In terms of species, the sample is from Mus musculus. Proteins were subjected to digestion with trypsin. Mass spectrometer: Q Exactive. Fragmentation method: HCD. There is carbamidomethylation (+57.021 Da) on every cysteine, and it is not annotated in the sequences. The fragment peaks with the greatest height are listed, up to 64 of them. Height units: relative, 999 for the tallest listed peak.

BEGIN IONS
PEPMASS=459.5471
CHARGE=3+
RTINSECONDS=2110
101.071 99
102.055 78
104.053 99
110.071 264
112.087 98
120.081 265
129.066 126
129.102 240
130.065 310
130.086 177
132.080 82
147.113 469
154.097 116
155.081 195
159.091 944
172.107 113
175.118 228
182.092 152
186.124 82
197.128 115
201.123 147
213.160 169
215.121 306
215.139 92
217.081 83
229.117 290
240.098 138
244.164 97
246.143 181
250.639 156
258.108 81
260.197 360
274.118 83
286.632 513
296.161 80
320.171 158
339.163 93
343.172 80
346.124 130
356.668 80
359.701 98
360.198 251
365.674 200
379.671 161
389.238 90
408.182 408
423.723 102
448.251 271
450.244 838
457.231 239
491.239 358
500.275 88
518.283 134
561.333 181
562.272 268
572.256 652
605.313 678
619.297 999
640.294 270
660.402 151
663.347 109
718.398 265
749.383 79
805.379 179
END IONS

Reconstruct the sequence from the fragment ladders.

For precursor m/z 459.5471 and charge 3+: neutral mass 1375.619 Da.

The y-ion series, read from the C-terminus, with a start of 19.018 (water plus a proton):
y1 175.118: +156.100 = R
y3 360.198: +185.080 = perhaps A + N, or G + Q (order unknown)
y4 491.239: +131.041 = M
y5 562.272: +71.033 = A
y6 619.297: +57.025 = G
y7 805.379: +186.082 = W
Gap from the last y ion to MH+: 571.25 = a gap, left open

b ions: N-terminus first, starting mass one proton (1.007):
b2 320.171: +319.164 = perhaps R + Y (order unknown)
b3 457.231: +137.060 = H
b4 572.256: +115.025 = D

The steps fix {319.164}HDWGAM{185.080}R, where a mass stands for residues that they leave open.

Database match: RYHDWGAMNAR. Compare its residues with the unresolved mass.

RY weighs 319.164, for the gap of 319.164.
NA weighs 185.080, for the gap of 185.080.
Its calculated mass is 1375.620 Da, and the precursor gives 1375.619.

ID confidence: confident
Marked peaks: {"619.297": "y6", "159.091": "imm. W", "572.256": "b4", "286.632": "b4²⁺", "408.182": "b6²⁺", "491.239": "y4", "229.117": "b3²⁺", "562.272": "y5", "110.071": "imm. H", "360.198": "y3", "457.231": "b3", "175.118": "y1", "805.379": "y7", "379.671": "b5²⁺", "320.171": "b2", "129.066": "int(GA)", "101.071": "int(GA-CO)", "104.053": "imm. M", "112.087": "imm. R-NH3", "343.172": "y3-NH3"}
Looks chimeric with: QALSEEIK [z=2] - y1 147.113, y2 260.197, y3 389.238, y4 518.283, y5 605.313, y6 718.398